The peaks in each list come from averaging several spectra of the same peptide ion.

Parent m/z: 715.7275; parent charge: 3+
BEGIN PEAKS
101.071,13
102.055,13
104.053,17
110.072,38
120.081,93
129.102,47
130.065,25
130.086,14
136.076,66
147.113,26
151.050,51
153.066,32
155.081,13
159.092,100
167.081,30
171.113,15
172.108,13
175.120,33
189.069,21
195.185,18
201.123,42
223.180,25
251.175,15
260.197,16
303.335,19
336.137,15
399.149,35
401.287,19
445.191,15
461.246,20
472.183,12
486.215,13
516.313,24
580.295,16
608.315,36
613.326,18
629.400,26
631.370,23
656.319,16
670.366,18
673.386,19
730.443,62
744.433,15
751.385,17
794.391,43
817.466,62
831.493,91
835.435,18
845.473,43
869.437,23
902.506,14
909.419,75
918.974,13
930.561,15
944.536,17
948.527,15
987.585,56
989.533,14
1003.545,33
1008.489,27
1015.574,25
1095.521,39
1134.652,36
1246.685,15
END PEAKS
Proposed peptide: AGVYDKNKLFGVTTLDIIR and a sodium ion in place of a proton (+21.982 Da), position not fixed by the fragments
Probability correct: 0.99
Source protein: Malate dehydrogenase (mdh, P61889) | Protein positions: 135-153 | Protein's organism: Escherichia coli
What each peak is: a2 (101.071), immonium F (120.081), immonium Y (136.076), y1 (175.120), y3 (401.287), y4 (516.313), b11^2+ (608.315), y5 (629.400), y6 (730.443), y7 (831.493), y8 (930.561), y9 (987.585), y10 (1134.652)

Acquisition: Source organism: Escherichia coli. The experiment used HCD for fragmentation.